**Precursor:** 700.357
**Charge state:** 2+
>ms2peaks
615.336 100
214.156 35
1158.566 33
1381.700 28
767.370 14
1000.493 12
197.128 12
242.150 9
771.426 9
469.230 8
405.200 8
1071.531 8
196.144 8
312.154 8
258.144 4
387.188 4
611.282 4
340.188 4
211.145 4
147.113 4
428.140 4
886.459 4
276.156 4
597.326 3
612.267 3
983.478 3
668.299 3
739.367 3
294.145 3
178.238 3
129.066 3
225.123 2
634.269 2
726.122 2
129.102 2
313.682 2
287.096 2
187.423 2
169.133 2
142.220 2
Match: QISANDGVPLEEK
How sure: 0.99
Modifications: none
Chemical formula: C59H98N16O23
Intensity explained: 83%
Organism: Trichoplusia ni
Order not fixed by the main ion series: Q1-I2, G7-V8, P9-L10
Annotated peaks:
129.102	y1-H2O
147.113	y1
169.133	internal VP-CO
197.128	internal VP
211.145	internal PL
214.156	a2
225.123	b2-NH3
242.150	b2
258.144	y2-H2O
276.156	y2
312.154	b3-NH3
340.188	internal PLE
387.188	y3-H2O
405.200	y3
469.230	internal PLEE
597.326	y5-H2O
611.282	b6-H2O
612.267	b6-NH3
615.336	y5
668.299	b7-H2O
767.370	b8-H2O
771.426	y7
886.459	y8
983.478	y9-NH3
1000.493	y9
1071.531	y10
1158.566	y11

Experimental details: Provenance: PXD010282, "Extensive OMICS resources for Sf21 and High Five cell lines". Organisms in this study: Spodoptera frugiperda and Trichoplusia ni. Experimental condition: strain: High Five; material: cells; extract: tryptic peptides, high pH reversed-phase prefractionated; method: MaxQuant Andromeda peak list, HCD FTMS. The peptides result from digestion with trypsin. Note that fragments of known charge are reported as if singly charged.